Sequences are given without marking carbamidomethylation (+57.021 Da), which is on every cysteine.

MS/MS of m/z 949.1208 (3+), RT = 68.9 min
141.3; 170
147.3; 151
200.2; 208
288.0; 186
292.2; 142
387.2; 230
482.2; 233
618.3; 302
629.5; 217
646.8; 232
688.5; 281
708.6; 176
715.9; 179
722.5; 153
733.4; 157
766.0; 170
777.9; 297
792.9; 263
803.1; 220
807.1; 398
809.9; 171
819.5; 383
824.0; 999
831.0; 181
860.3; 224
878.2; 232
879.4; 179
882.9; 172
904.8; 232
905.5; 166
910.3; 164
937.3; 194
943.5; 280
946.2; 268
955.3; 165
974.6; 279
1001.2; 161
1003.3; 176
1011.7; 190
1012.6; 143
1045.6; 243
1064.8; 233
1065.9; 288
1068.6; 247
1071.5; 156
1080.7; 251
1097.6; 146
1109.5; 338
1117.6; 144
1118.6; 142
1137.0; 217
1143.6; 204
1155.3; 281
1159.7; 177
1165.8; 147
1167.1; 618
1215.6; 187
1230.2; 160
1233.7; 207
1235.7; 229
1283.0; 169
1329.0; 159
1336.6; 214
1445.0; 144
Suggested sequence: FTGAPVDHADGFIHFSTAEQVAETAAR, secure, 99%
Chemical formula: C126H185N35O41; Calculated mass: 2844.3467 Da; Mass error: -2.2 ppm; Bonds covered: 12 of 26; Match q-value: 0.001; Precursor neutral mass: 2844.341 Da
Fragment annotation: [(618.3, "y6"), (688.5, "b7"), (733.4, "b14++"), (807.1, "b15++"), (824.0, "y23+++"), (943.5, "p-H2O+++"), (974.6, "y9"), (1001.2, "b19++"), (1045.6, "y10"), (1068.6, "b11"), (1137.0, "y21++"), (1215.6, "b12"), (1233.7, "y12"), (1336.6, "b26++")]

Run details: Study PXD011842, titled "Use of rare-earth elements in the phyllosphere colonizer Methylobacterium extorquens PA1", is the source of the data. The sample analysed here came from Methylorubrum extorquens PA1. Recorded for this sample: strain: PA1; material: bacterial cells. The peptides come from proteins digested with trypsin. The instrument in this experiment was Orbitrap Fusion; ions were fragmented by HCD. Fragment masses are of low resolution, good to about 0.5 m/z.